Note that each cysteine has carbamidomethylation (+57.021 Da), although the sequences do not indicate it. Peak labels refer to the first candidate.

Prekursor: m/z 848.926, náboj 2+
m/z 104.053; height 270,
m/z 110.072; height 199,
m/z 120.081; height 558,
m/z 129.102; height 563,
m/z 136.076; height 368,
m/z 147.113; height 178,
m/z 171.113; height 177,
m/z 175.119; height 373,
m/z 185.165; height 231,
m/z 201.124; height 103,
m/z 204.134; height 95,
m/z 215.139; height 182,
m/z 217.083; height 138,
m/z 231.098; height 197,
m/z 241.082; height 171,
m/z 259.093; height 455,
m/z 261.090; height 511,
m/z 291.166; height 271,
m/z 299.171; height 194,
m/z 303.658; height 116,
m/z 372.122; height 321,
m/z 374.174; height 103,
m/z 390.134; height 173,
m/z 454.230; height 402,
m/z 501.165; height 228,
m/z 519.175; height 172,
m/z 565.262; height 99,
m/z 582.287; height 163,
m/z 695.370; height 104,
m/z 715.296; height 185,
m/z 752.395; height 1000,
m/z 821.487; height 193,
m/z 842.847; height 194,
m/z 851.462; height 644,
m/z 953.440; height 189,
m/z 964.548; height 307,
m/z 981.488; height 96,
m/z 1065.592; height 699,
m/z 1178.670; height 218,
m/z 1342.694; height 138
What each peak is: 752.395 is y7, 1065.592 is y10, 851.462 is y8, 129.102 is y1-H2O, 261.090 is int. EM, 259.093 is b2, 454.230 is y4, 136.076 is immonium Y, 372.122 is b3-H2O, 964.548 is y9, 291.166 is y3, 104.053 is immonium M, 501.165 is b4-H2O, 1178.670 is y11, 231.098 is a2, 299.171 is int. GLQ, 715.296 is b6-H2O, 215.139 is int. LT, 147.113 is y1, 171.113 is int. GL, 390.134 is b3, 519.175 is b4, 241.082 is b2-H2O, 582.287 is y5, 695.370 is y6, 374.174 is int. MEL, 565.262 is y5-NH3, 204.134 is y2
Proposed peptides:
* EEMELTLVGLQYSGK [high]
Chemical formula: C74H121N17O26S; Neutral mass: 1695.837 Da; Residues whose order the peaks leave open: none

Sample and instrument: Recorded for this sample: material: SDS-PAGE gel band of immunoprecipitate; treatment: immunoprecipitation with monoclonal antibody; extract: antibody pull-down, in-gel digest. The protein sample was treated with trypsin for digestion. Method used for fragmentation: HCD.